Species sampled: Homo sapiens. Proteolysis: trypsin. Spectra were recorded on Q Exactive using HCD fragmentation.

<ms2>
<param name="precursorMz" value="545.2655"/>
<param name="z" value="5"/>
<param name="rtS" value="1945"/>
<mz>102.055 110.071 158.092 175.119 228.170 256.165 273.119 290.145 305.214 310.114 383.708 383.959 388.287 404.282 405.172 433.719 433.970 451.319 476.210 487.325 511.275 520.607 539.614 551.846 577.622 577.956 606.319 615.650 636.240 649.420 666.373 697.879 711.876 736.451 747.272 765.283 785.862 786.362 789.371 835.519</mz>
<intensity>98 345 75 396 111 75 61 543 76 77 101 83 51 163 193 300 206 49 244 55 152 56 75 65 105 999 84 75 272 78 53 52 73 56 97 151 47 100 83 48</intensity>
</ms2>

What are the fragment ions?
y1 +R at 175.119, y2 +D at 290.145, y3 +D at 405.172, y4 +A at 476.210, y5 +C(cam) at 636.240, y6 +E at 765.283, b1 +(tmtpro)-V at 404.282, b3^2 +HK(tmtpro) at 487.325, b4^2 +E at 551.846, b6^2 +C(cam)C(cam) at 711.876, b7^3 +H at 520.607, b8^3 +G at 539.614, b9^3 +D at 577.956, b10^3 +L at 615.650, y1-NH3 at 158.092, y2-NH3 at 273.119, y5-NH3^2 at 310.114, y6-H2O at 747.272, imm. E at 102.055, imm. H at 110.071, intact tag at 305.214

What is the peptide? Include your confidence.
(tmtpro)-VHK(tmtpro)EC(cam)C(cam)HGDLLEC(cam)ADDR, confident, 99%

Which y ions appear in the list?
y1, y2, y3, y4, y5 and y6.

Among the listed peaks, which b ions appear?
b1, b3, b4, b6, b7, b8, b9 and b10.

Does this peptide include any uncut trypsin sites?
Count: 1. Location: after K3.

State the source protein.
Albumin (ALB, P02769, Bos taurus), residues 264 to 280.